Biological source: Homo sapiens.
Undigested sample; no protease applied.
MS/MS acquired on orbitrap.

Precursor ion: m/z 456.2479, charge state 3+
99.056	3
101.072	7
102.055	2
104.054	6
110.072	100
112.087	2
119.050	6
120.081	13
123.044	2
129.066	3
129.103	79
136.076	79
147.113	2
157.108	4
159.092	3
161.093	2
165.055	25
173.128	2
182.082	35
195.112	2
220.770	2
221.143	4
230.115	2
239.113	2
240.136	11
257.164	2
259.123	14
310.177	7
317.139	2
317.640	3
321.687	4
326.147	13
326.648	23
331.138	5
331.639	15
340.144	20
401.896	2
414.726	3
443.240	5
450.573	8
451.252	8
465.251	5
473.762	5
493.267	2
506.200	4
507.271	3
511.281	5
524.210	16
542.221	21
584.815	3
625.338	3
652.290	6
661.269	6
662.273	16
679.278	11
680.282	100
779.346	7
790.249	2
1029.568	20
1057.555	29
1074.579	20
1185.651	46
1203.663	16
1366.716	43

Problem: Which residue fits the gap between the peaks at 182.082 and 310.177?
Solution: The gap amounts to 128.095; the matching residue is lysine (K) at residue mass 128.095.

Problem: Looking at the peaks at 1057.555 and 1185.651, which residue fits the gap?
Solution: Peak-to-peak difference 128.096; matches lysine (K), residue mass 128.095.

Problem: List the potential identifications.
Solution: RISREWTQKY 99%

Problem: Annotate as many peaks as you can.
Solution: 182.082 (y1), 310.177 (y2), 257.164 (b4++), 321.687 (b5++), 414.726 (b6++), 465.251 (b7++), 1057.555 (b8), 1185.651 (b9), 625.338 (b5-NH3), 584.815 (b9-NH3++), 450.573 (precursor-NH3+++), 1366.716 (precursor), 101.072 (immonium Q), 102.055 (immonium E), 112.087 (immonium R-NH3), 136.076 (immonium Y), 159.092 (immonium W)

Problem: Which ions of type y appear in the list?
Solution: y1 and y2.

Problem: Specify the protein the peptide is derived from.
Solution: Ubiquitin-conjugating enzyme E2 D3 (UBE2D3, P61077), residues 136 to 145.

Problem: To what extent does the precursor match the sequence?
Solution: Theoretical m/z 456.2457; mass error +4.8 ppm.

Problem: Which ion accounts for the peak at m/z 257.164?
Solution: The ion b4++ accounts for m/z 257.164: the first 4 residues (RISR), charge 2+.